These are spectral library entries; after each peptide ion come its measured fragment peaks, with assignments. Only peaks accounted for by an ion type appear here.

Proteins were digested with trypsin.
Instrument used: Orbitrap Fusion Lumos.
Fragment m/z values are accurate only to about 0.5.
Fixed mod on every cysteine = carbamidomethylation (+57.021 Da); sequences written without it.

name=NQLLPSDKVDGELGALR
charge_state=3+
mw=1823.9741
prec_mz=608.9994
mz        int       label
157.07    604       y1-H2O
175.11    739       y1
226.11    2649      b2-NH3
243.13    5776      b2
339.16    1368      b3-NH3
356.20    3660      b3
357.04    412       b3 iso1
416.27    1490      y4
529.39    2338      y5
586.98    952       y11(2+)
630.41    1252      y12(2+)
658.37    674       y6
669.96    1438      y13-H2O(2+)
678.90    10000     y13(2+)
715.40    2695      y7
716.32    420       y7 iso1
735.55    2744      y14(2+)
792.06    1072      y15(2+)
830.44    5186      y8
831.51    806       y8 iso1
929.44    2122      y9
930.43    775       y9 iso1
Confidence: 0.99

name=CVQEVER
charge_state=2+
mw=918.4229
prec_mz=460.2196
mz        int       label
133.05    1793      a1
158.06    268       y1-NH3
175.15    1838      y1
232.16    10000     a2
260.14    1265      b2
287.20    487       y2-NH3
304.13    908       y2
321.77    1312      y5-H2O(2+)
388.26    449       b3
403.20    1938      y3
451.24    484       prec-H2O(2+)
514.25    308       y4-H2O
532.24    2334      y4
533.05    155       y4 iso1
642.32    1539      y5-H2O
643.32    2820      y5-NH3
660.32    9873      y5
661.30    121       y5 iso1
759.36    1077      y6
Confidence: 0.99

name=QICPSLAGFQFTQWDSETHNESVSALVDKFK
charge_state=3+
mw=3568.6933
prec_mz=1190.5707
mz        int       label
101.04    931       a1
110.10    929       Imm-H
147.12    851       y1
214.14    10000     a2
224.14    3650      b2-H2O
242.19    7148      b2
276.15    1902      y2-H2O
294.15    2080      y2
384.16    5547      b3-H2O
402.07    5449      b3
422.23    6206      y3
537.22    3928      y4
569.14    3193      b5-NH3
681.24    1471      b6-H2O
737.55    3000      y13(2+)
749.35    1893      y6
843.29    777       y15-H2O(2+)
907.45    2639      y8
974.41    822       b9
1436.40   1815      y25(2+)
1585.16   1094      y28(2+)
Confidence: 0.99

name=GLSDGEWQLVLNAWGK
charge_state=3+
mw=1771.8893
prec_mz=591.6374
mz        int       label
129.12    2310      y1-H2O
153.15    640       b2-H2O
158.99    687       Imm-W
171.09    1641      b2
461.23    1737      y4
543.31    7134      b10(2+)
670.28    8433      y6-H2O
671.37    10000     y6-NH3
758.41    1359      y13(2+)
873.45    2566      b8
1028.54   377       y9
Confidence: 0.95

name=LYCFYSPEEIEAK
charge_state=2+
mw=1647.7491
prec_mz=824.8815
mz        int       label
120.11    5928      Imm-F
129.12    10000     y1-H2O
136.11    6108      Imm-Y
147.03    1750      y1
218.16    1761      y2
249.13    5288      a2
277.17    2593      b2
329.12    1326      y3-H2O
437.07    2172      b3
460.20    1724      y4
815.41    4421      y7
884.34    482       y8-H2O
902.34    3274      y8
Confidence: 0.99